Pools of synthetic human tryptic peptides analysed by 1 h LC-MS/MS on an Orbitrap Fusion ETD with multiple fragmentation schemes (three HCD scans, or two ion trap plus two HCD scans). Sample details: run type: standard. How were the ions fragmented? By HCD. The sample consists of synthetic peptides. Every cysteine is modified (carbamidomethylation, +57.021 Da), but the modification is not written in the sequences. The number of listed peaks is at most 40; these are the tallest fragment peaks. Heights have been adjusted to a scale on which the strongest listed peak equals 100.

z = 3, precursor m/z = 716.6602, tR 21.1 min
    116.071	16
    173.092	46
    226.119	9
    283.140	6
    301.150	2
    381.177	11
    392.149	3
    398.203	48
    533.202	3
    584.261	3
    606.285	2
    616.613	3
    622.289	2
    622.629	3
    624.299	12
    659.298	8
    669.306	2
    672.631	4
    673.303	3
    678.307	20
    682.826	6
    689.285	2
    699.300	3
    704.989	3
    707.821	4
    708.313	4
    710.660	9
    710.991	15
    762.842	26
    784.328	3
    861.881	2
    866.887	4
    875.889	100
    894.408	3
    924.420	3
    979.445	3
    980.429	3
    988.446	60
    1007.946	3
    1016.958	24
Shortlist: {"PELEHQASGTKDACPEPQGP": "strong, 90%"}
Mods: only the fixed ones; Calculated monoisotopic mass: 2146.9589 Da
What each peak is: y1+ 116.071, y2+ 173.092, int PQ 226.119, y3-H2O+ 283.140, y3+ 301.150, y4-NH3+ 381.177, y4+ 398.203, b5+ 606.285, y6+ 624.299, b13++ 682.826, y14-NH3++ 699.300, y14++ 707.821, prec-H2O+++ 710.660, prec-NH3+++ 710.991, b14++ 762.842, y7+ 784.328, b16-H2O++ 866.887, b16++ 875.889, b17++ 924.420, b18-H2O++ 979.445, b18++ 988.446, b19-H2O++ 1007.946, b19++ 1016.958